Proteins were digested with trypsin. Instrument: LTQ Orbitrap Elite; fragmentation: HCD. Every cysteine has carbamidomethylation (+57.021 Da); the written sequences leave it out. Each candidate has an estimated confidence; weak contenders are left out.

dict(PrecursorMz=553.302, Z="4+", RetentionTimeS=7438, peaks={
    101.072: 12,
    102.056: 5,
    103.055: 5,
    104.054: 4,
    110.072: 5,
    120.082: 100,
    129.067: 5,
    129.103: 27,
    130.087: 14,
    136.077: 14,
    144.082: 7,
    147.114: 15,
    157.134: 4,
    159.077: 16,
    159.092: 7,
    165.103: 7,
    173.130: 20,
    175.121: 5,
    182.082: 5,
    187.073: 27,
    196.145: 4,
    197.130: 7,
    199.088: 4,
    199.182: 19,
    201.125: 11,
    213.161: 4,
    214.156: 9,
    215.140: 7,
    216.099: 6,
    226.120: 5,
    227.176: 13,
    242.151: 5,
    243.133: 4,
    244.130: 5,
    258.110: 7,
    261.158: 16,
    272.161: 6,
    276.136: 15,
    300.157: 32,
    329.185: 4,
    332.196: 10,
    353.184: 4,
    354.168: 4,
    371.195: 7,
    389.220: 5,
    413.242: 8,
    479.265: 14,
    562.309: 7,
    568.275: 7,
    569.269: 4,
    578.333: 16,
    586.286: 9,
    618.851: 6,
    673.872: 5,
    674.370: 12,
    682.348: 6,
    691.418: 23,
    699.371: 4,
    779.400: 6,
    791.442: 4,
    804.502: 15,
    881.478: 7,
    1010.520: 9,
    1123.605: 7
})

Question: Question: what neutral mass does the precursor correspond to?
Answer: Evaluating 4 × (m/z − 1.00728) gives 2209.179 Da.

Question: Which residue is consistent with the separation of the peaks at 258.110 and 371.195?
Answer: It works out to 113.085, which fits leucine or isoleucine (L/I) (residue mass 113.084).

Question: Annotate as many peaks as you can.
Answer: 147.114 [y1], 881.478 [y7], 1010.520 [y8], 1123.605 [y9], 562.309 [y9^2], 618.851 [y10^2], 258.110 [b2], 371.195 [b3], 586.286 [b5], 699.371 [b6], 129.103 [y1-H2O], 130.087 [y1-NH3], 673.872 [y11-H2O^2], 674.370 [y11-NH3^2], 353.184 [b3-H2O], 354.168 [b3-NH3], 568.275 [b5-H2O], 682.348 [b6-NH3], 101.072 [a1], 329.185 [int ISQ], 389.220 [int QLF], 102.056 [immonium E], 120.082 [immonium F]

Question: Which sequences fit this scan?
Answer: {"QEISQLFQIIESDKEFKK": "almost certain"}
Likely interfering peptide: DALLLVFANK (2+), giving 187.073 [b2], 261.158 [y2], 300.157 [b3], 332.196 [y3], 413.242 [b4], 479.265 [y4], 578.333 [y5], 691.418 [y6], 804.502 [y7]